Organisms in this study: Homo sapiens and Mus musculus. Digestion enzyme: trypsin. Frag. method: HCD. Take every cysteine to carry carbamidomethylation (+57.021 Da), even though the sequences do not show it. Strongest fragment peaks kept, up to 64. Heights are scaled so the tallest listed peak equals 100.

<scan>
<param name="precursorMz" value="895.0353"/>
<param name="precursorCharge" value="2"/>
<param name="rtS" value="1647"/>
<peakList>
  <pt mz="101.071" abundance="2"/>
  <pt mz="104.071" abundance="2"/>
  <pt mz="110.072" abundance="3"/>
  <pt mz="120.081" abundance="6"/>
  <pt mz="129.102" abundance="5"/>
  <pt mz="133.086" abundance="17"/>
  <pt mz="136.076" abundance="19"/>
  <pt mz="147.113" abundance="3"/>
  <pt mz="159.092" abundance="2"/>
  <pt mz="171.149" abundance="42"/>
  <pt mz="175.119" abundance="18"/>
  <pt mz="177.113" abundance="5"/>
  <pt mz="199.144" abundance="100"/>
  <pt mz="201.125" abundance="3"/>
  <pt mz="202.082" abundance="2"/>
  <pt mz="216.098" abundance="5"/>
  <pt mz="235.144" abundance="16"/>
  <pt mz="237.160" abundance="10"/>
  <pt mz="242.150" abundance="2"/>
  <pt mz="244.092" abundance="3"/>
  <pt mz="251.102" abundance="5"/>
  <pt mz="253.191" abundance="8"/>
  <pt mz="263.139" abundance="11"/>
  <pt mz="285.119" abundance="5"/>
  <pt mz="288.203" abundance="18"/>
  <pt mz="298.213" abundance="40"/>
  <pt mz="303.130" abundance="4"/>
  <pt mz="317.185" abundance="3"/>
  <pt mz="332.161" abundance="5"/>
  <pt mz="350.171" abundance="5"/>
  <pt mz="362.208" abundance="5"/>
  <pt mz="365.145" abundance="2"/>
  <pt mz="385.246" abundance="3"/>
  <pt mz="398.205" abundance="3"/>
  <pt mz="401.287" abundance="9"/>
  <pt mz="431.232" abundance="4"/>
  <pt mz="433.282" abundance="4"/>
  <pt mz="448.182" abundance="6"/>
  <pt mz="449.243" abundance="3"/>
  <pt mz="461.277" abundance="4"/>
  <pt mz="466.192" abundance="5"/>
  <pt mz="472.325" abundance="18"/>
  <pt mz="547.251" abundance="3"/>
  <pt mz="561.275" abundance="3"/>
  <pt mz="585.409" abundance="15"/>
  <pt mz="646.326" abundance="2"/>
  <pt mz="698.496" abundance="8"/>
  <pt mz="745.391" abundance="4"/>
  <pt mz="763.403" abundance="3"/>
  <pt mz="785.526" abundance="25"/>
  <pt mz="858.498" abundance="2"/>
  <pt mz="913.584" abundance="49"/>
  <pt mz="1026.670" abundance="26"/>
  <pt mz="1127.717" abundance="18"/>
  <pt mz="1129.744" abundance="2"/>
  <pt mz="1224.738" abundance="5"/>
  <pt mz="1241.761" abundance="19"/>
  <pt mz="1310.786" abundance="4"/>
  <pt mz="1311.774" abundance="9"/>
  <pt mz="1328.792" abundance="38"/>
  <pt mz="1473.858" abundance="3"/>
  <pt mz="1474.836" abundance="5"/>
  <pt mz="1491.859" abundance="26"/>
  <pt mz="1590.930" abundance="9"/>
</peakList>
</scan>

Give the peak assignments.
- 101.071: immonium Q
- 136.076: immonium Y
- 171.149: a2
- 175.119: y1
- 199.144: b2
- 201.125: int(SI)
- 202.082: int(SN)
- 216.098: int(NT)
- 235.144: int(VY-CO)
- 242.150: int(IQ)
- 251.102: int(YS)
- 263.139: int(VY)
- 285.119: int(SNT-H2O)
- 288.203: y2
- 298.213: b3
- 303.130: int(SNT)
- 332.161: int(VYS-H2O)
- 350.171: int(VYS)
- 362.208: int(VVY)
- 365.145: int(YSN)
- 385.246: int(SIIA)
- 401.287: y3
- 433.282: a4
- 449.243: int(VVYS)
- 461.277: b4
- 466.192: int(YSNT)
- 472.325: y4
- 585.409: y5
- 698.496: y6
- 745.391: b7-H2O
- 763.403: b7
- 785.526: y7
- 913.584: y8
- 1026.670: y9
- 1127.717: y10
- 1224.738: y11-NH3
- 1241.761: y11
- 1310.786: y12-H2O
- 1311.774: y12-NH3
- 1328.792: y12
- 1473.858: y13-H2O
- 1474.836: y13-NH3
- 1491.859: y13
- 1590.930: y14

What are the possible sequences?
VVVYSNTIQSIIAIIR (prob. 99%)

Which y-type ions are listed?
y1, y2, y3, y4, y5, y6, y7, y8, y9, y10, y11, y12, y13 and y14.

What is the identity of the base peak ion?
The annotation at m/z 199.144 is b2, which stands for the first 2 residues (VV), charge 1+.